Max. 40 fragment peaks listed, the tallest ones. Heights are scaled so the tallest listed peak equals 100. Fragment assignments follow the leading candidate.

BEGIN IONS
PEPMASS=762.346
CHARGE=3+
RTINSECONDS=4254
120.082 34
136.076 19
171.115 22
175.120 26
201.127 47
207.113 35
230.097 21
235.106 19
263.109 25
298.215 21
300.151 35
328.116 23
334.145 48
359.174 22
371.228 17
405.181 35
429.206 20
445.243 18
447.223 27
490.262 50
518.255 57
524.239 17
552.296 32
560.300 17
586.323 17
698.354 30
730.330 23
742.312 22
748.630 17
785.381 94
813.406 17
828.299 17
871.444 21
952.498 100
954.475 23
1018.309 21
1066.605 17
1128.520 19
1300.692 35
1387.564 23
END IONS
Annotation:
785.381 → y6
120.082 → immonium F
698.354 → y5
175.120 → y1
1387.564 → b13
171.115 → b2
1128.520 → y9
136.076 → immonium Y
371.228 → b4
Peptide call: AVISPDGEC[+57.0215]S[+27.9949]IDDLSFYVNR 30%
Measured neutral mass: 2284.016 Da

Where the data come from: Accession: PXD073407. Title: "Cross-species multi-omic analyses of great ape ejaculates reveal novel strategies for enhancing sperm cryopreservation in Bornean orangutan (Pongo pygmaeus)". Species listed for the study: Pan troglodytes and Pongo pygmaeus. The sample: material: sperm cells. The peptides result from digestion with trypsin. The peptides were measured on Orbitrap Fusion.